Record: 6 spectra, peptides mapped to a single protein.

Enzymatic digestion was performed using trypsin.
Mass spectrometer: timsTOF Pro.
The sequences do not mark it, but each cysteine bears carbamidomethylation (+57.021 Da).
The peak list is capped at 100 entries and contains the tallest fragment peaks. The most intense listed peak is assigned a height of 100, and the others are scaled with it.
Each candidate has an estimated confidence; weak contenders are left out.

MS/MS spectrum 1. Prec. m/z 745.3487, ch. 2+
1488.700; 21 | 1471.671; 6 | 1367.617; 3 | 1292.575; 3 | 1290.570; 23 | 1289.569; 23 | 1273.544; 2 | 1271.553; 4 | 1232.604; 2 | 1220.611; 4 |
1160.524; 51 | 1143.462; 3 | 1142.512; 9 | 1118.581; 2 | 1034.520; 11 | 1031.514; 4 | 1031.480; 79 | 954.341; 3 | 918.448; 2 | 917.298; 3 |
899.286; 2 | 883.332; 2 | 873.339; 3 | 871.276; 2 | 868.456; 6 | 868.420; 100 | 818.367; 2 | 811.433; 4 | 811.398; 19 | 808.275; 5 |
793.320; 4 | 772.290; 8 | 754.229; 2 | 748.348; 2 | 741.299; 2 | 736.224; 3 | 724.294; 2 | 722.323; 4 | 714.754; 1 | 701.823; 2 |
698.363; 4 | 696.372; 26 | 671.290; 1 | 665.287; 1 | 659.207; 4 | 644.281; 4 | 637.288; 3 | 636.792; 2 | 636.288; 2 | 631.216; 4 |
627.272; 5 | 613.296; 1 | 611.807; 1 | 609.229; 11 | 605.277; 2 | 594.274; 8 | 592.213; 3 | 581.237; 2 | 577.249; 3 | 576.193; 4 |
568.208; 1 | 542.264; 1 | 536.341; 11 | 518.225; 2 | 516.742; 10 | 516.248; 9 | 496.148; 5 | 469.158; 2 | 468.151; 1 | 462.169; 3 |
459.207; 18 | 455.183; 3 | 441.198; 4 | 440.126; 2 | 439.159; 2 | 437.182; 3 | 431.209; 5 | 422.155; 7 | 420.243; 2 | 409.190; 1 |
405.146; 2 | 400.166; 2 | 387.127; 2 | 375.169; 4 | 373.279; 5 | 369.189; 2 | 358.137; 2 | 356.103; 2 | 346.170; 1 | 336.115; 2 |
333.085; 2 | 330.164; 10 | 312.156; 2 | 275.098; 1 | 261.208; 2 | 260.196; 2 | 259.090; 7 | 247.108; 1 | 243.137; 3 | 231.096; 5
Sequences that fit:
1. SIEEYGDCYLLK | 99%
Peak labels: internal EE-CO at 231.096 | internal EE at 259.090 | y2 at 260.196 | b3-H2O at 312.156 | b3 at 330.164 | internal GDC at 333.085 | internal YGD at 336.115 | y3 at 373.279 | internal EEY at 422.155 | a4 at 431.209 | internal CYL at 437.182 | b4-H2O at 441.198 | b4 at 459.207 | internal YGDC at 496.148 | y8^2 at 516.248 | y4 at 536.341 | y5 at 696.372 | y11^2 at 701.823 | y6 at 811.398 | y7 at 868.420 | b8 at 954.341 | y8 at 1031.480 | y9-H2O at 1142.512 | y9 at 1160.524 | y10-H2O at 1271.553 | y10 at 1289.569 | y10 13C at 1290.570

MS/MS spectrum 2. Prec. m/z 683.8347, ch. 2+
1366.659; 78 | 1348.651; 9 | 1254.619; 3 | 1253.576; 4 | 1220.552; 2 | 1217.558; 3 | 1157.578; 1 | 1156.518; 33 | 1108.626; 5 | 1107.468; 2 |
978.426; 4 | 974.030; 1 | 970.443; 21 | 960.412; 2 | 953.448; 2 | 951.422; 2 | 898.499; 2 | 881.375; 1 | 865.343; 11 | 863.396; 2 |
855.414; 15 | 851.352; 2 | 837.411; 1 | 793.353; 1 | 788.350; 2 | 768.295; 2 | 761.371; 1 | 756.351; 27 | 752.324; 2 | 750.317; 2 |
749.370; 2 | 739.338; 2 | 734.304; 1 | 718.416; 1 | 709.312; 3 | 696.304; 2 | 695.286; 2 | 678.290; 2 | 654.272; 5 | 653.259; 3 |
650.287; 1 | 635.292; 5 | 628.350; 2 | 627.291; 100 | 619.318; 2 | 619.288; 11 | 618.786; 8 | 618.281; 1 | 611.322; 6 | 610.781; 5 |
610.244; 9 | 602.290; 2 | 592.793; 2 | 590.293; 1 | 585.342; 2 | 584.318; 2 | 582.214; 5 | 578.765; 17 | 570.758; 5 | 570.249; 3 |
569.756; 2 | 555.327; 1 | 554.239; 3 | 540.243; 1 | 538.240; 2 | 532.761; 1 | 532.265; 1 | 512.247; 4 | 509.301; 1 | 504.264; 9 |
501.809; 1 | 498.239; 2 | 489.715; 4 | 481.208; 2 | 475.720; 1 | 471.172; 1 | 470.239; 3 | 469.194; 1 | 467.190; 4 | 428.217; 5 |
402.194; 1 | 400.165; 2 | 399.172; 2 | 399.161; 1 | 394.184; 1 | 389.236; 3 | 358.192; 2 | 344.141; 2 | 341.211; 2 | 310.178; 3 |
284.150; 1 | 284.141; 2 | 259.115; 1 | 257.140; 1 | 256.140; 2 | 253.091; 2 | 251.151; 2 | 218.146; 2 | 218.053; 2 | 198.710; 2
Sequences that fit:
1. IPWDVHDDIEK | 98%
Peak labels: internal HD at 253.091 | internal DDI at 344.141 | y3 at 389.236 | internal PWD at 399.161 | y7^2 at 428.217 | b8^2 at 489.715 | y4 at 504.264 | b4 at 512.247 | internal WDVH at 538.240 | y9-H2O^2 at 569.756 | y9-NH3^2 at 570.249 | y9^2 at 578.765 | b10^2 at 610.781 | b5 at 611.322 | y10-H2O^2 at 618.281 | y10-NH3^2 at 618.786 | y5 at 619.288 | y10^2 at 627.291 | internal PWDVH at 635.292 | internal PWDVHD at 750.317 | y6 at 756.351 | y7-H2O at 837.411 | y7 at 855.414 | b7 at 863.396 | b8-H2O at 960.412 | y8 at 970.443 | b8 at 978.426 | y9 at 1156.518 | b10 at 1220.552 | y10 at 1253.576 | precursor at 1366.659

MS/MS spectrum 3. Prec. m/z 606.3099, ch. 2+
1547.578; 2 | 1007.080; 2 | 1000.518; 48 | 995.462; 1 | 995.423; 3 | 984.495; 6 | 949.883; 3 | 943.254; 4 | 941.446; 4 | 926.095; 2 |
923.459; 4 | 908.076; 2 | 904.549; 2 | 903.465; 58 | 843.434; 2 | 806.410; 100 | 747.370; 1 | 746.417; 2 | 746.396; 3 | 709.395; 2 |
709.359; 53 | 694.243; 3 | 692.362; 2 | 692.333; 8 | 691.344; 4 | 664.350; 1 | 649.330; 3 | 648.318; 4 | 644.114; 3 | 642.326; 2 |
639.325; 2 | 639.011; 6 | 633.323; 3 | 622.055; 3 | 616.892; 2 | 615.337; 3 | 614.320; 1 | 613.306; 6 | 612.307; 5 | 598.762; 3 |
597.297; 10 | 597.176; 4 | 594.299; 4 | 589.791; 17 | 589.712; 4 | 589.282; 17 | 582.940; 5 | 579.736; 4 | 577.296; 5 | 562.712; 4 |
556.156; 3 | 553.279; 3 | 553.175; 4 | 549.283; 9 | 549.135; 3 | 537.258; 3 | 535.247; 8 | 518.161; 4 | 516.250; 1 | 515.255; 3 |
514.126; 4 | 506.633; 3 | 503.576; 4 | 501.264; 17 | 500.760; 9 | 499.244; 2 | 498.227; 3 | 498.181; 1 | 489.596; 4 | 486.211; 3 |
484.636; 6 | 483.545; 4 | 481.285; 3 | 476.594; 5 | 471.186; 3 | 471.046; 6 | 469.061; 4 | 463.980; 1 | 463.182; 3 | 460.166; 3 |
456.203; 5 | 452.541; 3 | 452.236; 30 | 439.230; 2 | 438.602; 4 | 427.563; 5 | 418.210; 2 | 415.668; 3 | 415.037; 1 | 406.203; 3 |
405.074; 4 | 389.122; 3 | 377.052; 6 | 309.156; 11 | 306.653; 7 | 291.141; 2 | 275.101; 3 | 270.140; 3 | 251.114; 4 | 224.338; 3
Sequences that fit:
1. NPPPPPPPQDR | 99%
Peak labels: b3-H2O at 291.141 | y5^2 at 306.653 | b3 at 309.156 | b4 at 406.203 | y8^2 at 452.236 | y4-NH3 at 498.227 | y9^2 at 500.760 | y4 at 515.255 | internal PPPQD at 535.247 | y10^2 at 549.283 | y5-H2O at 594.299 | precursor-H2O^2 at 597.297 | y5 at 612.307 | y6-H2O at 691.344 | y6-NH3 at 692.333 | y6 at 709.359 | y7 at 806.410 | y8 at 903.465 | y9 at 1000.518

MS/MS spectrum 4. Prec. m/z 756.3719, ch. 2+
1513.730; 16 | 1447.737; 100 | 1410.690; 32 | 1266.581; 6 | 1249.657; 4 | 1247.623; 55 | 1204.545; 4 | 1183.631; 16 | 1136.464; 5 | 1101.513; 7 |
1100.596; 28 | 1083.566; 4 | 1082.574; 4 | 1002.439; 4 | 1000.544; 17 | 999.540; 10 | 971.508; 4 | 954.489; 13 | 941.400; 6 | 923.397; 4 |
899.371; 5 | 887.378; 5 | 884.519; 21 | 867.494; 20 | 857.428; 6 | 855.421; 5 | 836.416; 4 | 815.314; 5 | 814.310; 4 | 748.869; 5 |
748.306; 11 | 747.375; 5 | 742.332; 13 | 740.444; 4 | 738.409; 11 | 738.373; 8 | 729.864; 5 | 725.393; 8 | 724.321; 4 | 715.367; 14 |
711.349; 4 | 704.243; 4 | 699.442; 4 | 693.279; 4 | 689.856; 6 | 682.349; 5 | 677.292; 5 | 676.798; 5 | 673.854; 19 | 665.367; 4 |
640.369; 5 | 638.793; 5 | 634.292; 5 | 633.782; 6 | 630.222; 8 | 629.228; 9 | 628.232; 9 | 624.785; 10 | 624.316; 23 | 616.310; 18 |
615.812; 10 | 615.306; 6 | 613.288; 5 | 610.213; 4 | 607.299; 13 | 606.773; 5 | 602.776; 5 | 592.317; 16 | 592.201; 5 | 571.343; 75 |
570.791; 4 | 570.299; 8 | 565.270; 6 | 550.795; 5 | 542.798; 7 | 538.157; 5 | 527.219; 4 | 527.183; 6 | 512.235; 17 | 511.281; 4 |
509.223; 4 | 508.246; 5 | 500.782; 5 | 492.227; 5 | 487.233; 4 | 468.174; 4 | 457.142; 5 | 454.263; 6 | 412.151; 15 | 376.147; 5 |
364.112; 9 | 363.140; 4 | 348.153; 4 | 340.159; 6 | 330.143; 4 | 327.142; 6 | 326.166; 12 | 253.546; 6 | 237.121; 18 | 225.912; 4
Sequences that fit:
1. TYM(ox)TDQGKPDLVK | 99%
Peak labels: a2 at 237.121 | b3-CH4SO at 348.153 | b3 at 412.151 | internal KPDL at 454.263 | internal YM(ox)TD at 527.183 | y10^2 at 550.795 | y5 at 571.343 | y11-CH4SO^2 at 592.317 | b5-H2O at 610.213 | y11-H2O^2 at 615.306 | y11-NH3^2 at 615.812 | y11^2 at 624.316 | b11-H2O^2 at 624.785 | b5 at 628.232 | b11^2 at 633.782 | y6 at 699.442 | precursor-H2O^2 at 747.375 | y8-NH3 at 867.494 | y8 at 884.519 | b8-H2O at 923.397 | b8 at 941.400 | y9 at 999.540 | y10-H2O at 1082.574 | y10-NH3 at 1083.566 | y10 at 1100.596 | b10-NH3 at 1136.464 | y11-CH4SO at 1183.631 | y11 at 1247.623 | b11 at 1266.581 | y12 at 1410.690

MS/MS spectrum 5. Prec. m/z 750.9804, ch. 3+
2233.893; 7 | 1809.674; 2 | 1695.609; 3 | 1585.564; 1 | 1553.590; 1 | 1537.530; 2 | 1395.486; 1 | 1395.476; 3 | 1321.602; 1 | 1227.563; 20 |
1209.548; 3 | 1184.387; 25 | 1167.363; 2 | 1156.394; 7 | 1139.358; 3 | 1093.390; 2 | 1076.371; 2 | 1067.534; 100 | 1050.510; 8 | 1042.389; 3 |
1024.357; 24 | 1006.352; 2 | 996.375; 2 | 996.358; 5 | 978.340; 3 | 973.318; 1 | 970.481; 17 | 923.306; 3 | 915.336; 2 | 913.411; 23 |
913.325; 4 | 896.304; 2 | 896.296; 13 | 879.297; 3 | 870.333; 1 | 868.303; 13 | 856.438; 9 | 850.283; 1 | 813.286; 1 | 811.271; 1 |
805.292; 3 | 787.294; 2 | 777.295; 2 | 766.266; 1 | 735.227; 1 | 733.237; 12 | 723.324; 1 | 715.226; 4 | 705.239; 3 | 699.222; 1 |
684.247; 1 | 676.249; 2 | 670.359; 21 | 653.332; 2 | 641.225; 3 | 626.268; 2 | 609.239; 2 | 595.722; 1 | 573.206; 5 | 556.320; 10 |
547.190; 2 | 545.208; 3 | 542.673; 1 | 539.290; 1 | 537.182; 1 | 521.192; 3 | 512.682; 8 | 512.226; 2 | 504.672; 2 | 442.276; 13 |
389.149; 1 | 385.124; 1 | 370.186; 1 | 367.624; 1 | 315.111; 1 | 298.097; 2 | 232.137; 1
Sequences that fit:
1. TSCHSCYQCPGGWNNPIGR | 99%
Peak labels: y2 at 232.137 | internal CH at 298.097 | internal CPG at 315.111 | y4 at 442.276 | internal WNNP at 512.226 | b8^2 at 512.682 | y5-NH3 at 539.290 | a5 at 545.208 | y5 at 556.320 | b5 at 573.206 | internal PGGWNN at 626.268 | b10^2 at 641.225 | y6-NH3 at 653.332 | y6 at 670.359 | a6 at 705.239 | b6-H2O at 715.226 | b6 at 733.237 | y7 at 856.438 | a7 at 868.303 | b7 at 896.304 | y9 at 970.481 | a8 at 996.358 | b8-H2O at 1006.352 | b8 at 1024.357 | y10-NH3 at 1050.510 | y10 at 1067.534 | a9 at 1156.394 | b9-NH3 at 1167.363 | b9 at 1184.387 | y11 at 1227.563 | b12 at 1395.486 | b14 at 1695.609

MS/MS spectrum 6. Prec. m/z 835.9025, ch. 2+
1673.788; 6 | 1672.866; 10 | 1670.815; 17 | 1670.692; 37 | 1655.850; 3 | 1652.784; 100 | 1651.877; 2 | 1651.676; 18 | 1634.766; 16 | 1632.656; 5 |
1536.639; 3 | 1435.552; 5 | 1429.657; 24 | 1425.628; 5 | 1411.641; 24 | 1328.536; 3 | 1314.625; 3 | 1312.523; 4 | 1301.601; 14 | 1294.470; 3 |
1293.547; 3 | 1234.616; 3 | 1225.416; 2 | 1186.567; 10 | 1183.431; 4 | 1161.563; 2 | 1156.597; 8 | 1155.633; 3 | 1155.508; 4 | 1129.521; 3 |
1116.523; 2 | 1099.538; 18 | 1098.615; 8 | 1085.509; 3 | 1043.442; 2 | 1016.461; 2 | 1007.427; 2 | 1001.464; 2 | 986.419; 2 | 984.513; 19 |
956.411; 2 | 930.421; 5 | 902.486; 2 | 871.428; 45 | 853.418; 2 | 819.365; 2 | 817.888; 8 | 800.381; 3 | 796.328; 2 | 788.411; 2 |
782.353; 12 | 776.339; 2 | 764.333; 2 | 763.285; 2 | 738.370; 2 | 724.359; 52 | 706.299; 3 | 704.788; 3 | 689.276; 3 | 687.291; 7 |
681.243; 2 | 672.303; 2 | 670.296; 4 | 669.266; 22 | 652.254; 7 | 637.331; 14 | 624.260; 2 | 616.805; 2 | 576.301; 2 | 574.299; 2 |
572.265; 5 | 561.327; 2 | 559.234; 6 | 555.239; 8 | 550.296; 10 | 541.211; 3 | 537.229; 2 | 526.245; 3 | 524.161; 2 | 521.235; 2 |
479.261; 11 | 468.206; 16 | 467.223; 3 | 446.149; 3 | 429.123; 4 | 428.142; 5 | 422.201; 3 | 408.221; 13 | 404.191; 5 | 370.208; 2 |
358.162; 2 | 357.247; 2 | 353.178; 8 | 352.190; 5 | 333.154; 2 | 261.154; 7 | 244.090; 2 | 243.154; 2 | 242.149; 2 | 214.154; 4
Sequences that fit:
1. QIQDSDLFSSAAFGGK | 99%
Peak labels: a2 at 214.154 | b2 at 242.149 | internal QD at 244.090 | y3 at 261.154 | internal AFGG at 333.154 | b3-NH3 at 353.178 | b3 at 370.208 | y4 at 408.221 | internal QDSD at 446.149 | b4-H2O at 467.223 | b4-NH3 at 468.206 | y5 at 479.261 | y6 at 550.296 | b5-NH3 at 555.239 | b5 at 572.265 | y7 at 637.331 | b6 at 687.291 | y8 at 724.359 | b7 at 800.381 | y9-H2O at 853.418 | y9 at 871.428 | b8-NH3 at 930.421 | y10 at 984.513 | b9-H2O at 1016.461 | y11 at 1099.538 | y12 at 1186.567 | y13 at 1301.601 | y14-H2O at 1411.641 | y14 at 1429.657

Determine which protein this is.
Serotransferrin (LOC113115492, A0A6P6R004, Carassius auratus).

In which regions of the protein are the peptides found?
TSCHSCYQCPGGWNNPIGR (121-139), IPWDVHDDIEK (146-156), SIEEYGDCYLLK (238-249), QIQDSDLFSSAAFGGK (272-287), NPPPPPPPQDR (326-336), TYMTDQGKPDLVK (653-665).

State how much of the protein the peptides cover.
Coverage = 82/672 residues = 12%.